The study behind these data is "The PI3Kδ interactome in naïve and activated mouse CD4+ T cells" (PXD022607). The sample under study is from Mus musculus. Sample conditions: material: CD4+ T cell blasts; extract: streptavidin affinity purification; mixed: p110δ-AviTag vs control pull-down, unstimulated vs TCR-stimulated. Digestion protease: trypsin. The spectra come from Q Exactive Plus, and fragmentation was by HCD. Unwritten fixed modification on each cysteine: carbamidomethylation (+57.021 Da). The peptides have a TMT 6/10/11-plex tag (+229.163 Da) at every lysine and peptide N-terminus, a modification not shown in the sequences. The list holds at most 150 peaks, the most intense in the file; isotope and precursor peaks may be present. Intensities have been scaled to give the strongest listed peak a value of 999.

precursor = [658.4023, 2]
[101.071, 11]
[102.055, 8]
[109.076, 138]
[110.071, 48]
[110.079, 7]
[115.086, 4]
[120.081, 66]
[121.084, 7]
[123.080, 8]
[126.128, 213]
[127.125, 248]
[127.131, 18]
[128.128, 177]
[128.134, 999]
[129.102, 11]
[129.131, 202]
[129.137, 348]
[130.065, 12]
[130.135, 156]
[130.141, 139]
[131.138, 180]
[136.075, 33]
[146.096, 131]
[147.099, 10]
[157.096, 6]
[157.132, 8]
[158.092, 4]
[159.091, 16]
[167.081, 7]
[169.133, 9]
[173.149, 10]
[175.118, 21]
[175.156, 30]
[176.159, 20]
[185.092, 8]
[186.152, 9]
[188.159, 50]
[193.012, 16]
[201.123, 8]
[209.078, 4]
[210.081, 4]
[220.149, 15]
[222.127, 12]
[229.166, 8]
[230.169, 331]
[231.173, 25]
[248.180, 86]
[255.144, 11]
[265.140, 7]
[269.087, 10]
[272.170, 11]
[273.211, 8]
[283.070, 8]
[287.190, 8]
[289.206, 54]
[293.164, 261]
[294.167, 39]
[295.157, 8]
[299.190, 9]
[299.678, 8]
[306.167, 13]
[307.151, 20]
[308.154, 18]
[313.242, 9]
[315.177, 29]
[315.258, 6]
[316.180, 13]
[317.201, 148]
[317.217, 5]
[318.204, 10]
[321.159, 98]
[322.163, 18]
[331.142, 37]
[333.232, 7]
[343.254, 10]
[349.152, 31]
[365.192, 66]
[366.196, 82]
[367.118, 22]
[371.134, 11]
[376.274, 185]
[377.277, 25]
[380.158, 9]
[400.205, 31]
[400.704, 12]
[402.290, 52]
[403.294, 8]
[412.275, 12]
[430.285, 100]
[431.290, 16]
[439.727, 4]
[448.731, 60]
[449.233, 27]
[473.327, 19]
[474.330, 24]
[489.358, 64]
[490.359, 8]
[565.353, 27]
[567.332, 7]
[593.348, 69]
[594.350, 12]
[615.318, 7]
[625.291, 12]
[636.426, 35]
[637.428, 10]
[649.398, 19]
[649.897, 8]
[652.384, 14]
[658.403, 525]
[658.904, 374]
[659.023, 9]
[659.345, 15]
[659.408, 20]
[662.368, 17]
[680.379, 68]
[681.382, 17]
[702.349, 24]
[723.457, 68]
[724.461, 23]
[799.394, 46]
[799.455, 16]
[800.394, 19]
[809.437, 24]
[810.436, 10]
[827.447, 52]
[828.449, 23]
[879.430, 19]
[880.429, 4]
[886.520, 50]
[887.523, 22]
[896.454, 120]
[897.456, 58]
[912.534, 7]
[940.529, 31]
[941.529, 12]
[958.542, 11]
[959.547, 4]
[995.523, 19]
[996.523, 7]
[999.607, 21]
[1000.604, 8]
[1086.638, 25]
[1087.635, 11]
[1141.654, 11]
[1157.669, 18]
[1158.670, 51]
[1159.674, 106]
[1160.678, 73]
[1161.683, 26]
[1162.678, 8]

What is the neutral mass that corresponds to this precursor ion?
Mass (neutral) 1314.790 Da, computed as (m/z − 1.00728) × 2.

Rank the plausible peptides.
SLYSFIK, 0.99

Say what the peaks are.
120.081: imm F
121.084: imm F 13C
126.128: reporter
127.125: reporter
127.131: reporter
128.128: reporter
128.134: reporter
129.131: reporter
129.137: reporter
130.135: reporter
130.141: reporter
131.138: reporter
136.075: imm Y
230.169: cleaved tag
231.173: cleaved tag 13C
289.206: a1
317.201: b1
318.204: b1 13C
376.274: y1
377.277: y1 13C
402.290: a2
403.294: a2 13C
412.275: b2-H2O
430.285: b2
431.290: b2 13C
489.358: y2
490.359: y2 13C
565.353: a3
593.348: b3
594.350: b3 13C
636.426: y3
637.428: y3 13C
649.398: precursor-H2O 2+
649.897: precursor-H2O 2+ 13C
652.384: a4
658.403: precursor 2+
658.904: precursor 2+ 13C
659.408: precursor 2+ 13C2
662.368: b4-H2O
680.379: b4
681.382: b4 13C
723.457: y4
724.461: y4 13C
799.455: a5
809.437: b5-H2O
810.436: b5-H2O 13C
827.447: b5
828.449: b5 13C
886.520: y5
887.523: y5 13C
912.534: a6
940.529: b6
941.529: b6 13C
999.607: y6
1000.604: y6 13C

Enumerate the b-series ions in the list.
b1, b2, b3, b4, b5 and b6.